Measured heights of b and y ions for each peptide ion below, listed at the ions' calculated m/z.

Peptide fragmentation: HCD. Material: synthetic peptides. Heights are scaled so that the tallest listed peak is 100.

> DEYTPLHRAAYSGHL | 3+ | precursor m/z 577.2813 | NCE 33
(132.102, 10)(y1) (245.077, 88)(b2) (269.161, 25)(y2) (326.182, 9)(y3) (408.140, 14)(b3)
(437.730, 5)(y8^2) (506.260, 22)(y9^2) (509.188, 6)(b4) (562.802, 11)(y10^2) (576.278, 6)(y5)
(611.328, 100)(y11^2) (647.315, 2)(y6) (661.852, 31)(y12^2) (718.352, 3)(y7) (731.341, 1)(b13^2)
(743.383, 22)(y13^2) (874.453, 3)(y8) (1011.512, 4)(y9) (1221.649, 3)(y11)

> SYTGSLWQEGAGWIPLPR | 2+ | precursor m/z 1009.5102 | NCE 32
(175.119, 5)(y1) (251.103, 8)(b2) (272.172, 25)(y2) (352.150, 3)(b3) (385.256, 3)(y3)
(409.172, 2)(b4) (482.309, 100)(y4) (496.204, 3)(b5) (595.393, 22)(y5) (609.288, 4)(b6)
(781.472, 7)(y6) (795.367, 5)(b7) (838.493, 25)(y7) (909.531, 9)(y8) (923.426, 2)(b8)
(966.552, 44)(y9) (1052.468, 2)(b9) (1095.595, 41)(y10) (1223.653, 46)(y11) (1409.732, 48)(y12)
(1522.817, 9)(y13) (1609.849, 4)(y14) (1666.870, 5)(y15) (1767.918, 2)(y16)

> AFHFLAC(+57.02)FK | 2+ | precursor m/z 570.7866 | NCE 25
(147.113, 4)(y1) (219.113, 2)(b2) (294.181, 4)(y2) (356.172, 25)(b3) (454.212, 5)(y3)
(461.734, 100)(y7^2) (503.240, 7)(b4) (525.249, 10)(y4) (535.268, 11)(y8^2) (616.324, 5)(b5)
(638.333, 17)(y5) (687.361, 3)(b6) (785.401, 38)(y6) (847.392, 3)(b7) (922.460, 12)(y7)
(994.460, 2)(b8)

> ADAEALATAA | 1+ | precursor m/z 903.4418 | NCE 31
(161.092, 3)(y2) (187.071, 11)(b2) (258.108, 33)(b3) (262.140, 7)(y3) (333.177, 3)(y4)
(387.151, 78)(b4) (458.188, 100)(b5) (571.272, 71)(b6) (642.309, 25)(b7) (743.357, 11)(b8)

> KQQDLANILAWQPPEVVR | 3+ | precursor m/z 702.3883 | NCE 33
(175.119, 8)(y1) (274.187, 1)(y2) (300.179, 5)(y5^2) (342.687, 1)(b6^2) (348.706, 19)(y6^2)
(373.256, 3)(y3) (399.709, 5)(b7^2) (456.251, 6)(b8^2) (500.246, 2)(b4) (502.298, 2)(y4)
(599.351, 13)(y5) (613.330, 4)(b5) (684.367, 7)(b6) (696.404, 100)(y6) (705.380, 1)(b12^2)
(798.410, 20)(b7) (824.462, 12)(y7) (911.495, 18)(b8) (1010.542, 15)(y8) (1024.579, 5)(b9)
(1081.579, 12)(y9) (1095.616, 12)(b10) (1194.663, 2)(y10) (1281.695, 1)(b11)

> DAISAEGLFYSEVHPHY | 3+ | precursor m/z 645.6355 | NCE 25
(182.081, 4)(y1) (187.071, 27)(b2) (300.155, 22)(b3) (319.140, 3)(y2) (387.187, 7)(b4)
(416.193, 13)(y3) (434.701, 1)(y7^2) (458.225, 8)(b5) (516.233, 3)(y8^2) (553.252, 9)(y4)
(587.267, 3)(b6) (589.767, 6)(y9^2) (652.320, 4)(y5) (674.820, 18)(y11^2) (739.341, 21)(y12^2)
(757.373, 1)(b8) (774.859, 28)(y13^2) (781.363, 5)(y6) (818.376, 100)(y14^2) (868.395, 15)(y7)
(874.918, 19)(y15^2) (1031.458, 14)(y8) (1178.526, 14)(y9)

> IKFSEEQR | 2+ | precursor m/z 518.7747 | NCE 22
(242.186, 30)(b2) (303.178, 5)(y2) (389.255, 6)(b3) (398.185, 1)(y6^2) (432.220, 3)(y3)
(462.233, 24)(y7^2) (561.263, 3)(y4) (605.329, 2)(b5) (648.295, 15)(y5) (734.372, 3)(b6)
(795.363, 100)(y6) (923.458, 2)(y7)

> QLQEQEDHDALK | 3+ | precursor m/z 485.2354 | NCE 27
(147.113, 57)(y1) (242.150, 27)(b2) (260.197, 11)(y2) (292.164, 22)(y5^2) (331.234, 27)(y3)
(349.677, 27)(y6^2) (414.198, 27)(y7^2) (446.261, 22)(y4) (478.228, 43)(y8^2) (542.749, 100)(y9^2)
(583.320, 30)(y5) (606.778, 65)(y10^2) (654.297, 16)(b11^2) (663.320, 30)(y11^2) (698.347, 35)(y6)
(827.389, 32)(y7) (955.448, 11)(y8) (1084.491, 8)(y9)

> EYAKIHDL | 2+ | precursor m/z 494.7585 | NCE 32
(132.102, 16)(y1) (247.129, 31)(y2) (293.113, 19)(b2) (313.187, 9)(y5^2) (364.150, 3)(b3)
(371.698, 4)(b6^2) (384.188, 96)(y3) (429.211, 75)(b7^2) (430.237, 25)(y7^2) (492.245, 3)(b4)
(497.272, 38)(y4) (605.329, 6)(b5) (625.367, 37)(y5) (696.404, 100)(y6) (742.388, 8)(b6)
(857.415, 13)(b7) (859.467, 9)(y7)

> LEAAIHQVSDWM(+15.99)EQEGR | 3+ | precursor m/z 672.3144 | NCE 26
(175.119, 1)(y1) (232.140, 8)(y2) (243.134, 30)(b2) (314.171, 7)(b3) (361.183, 7)(y3)
(382.208, 5)(b7^2) (383.163, 6)(y6^2) (385.208, 4)(b4) (476.203, 10)(y7^2) (489.242, 13)(y4)
(532.772, 3)(b10^2) (618.284, 29)(y5) (625.812, 5)(b11^2) (635.351, 3)(b6) (699.330, 5)(b12^2)
(759.326, 18)(y12^2) (763.410, 5)(b7) (765.320, 21)(y6) (815.868, 6)(y13^2) (851.386, 12)(y14^2)
(862.478, 8)(b8) (886.905, 100)(y15^2) (949.510, 3)(b9) (951.426, 37)(y16^2) (1064.537, 19)(b10)
(1066.426, 6)(y8) (1153.458, 16)(y9) (1250.616, 4)(b11) (1252.526, 7)(y10) (1380.585, 3)(y11)

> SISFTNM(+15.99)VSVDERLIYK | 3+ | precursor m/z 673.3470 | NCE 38
(147.113, 45)(y1) (201.123, 77)(b2) (288.155, 13)(b3) (310.176, 63)(y2) (411.248, 15)(y6^2)
(423.260, 6)(y3) (536.344, 4)(y4) (561.811, 9)(y9^2) (611.346, 8)(y10^2) (684.863, 7)(y11^2)
(692.445, 20)(y5) (741.885, 4)(y12^2) (792.409, 5)(y13^2) (821.488, 76)(y6) (936.515, 31)(y7)
(1035.583, 27)(y8) (1122.615, 100)(y9) (1221.684, 40)(y10) (1368.719, 5)(y11)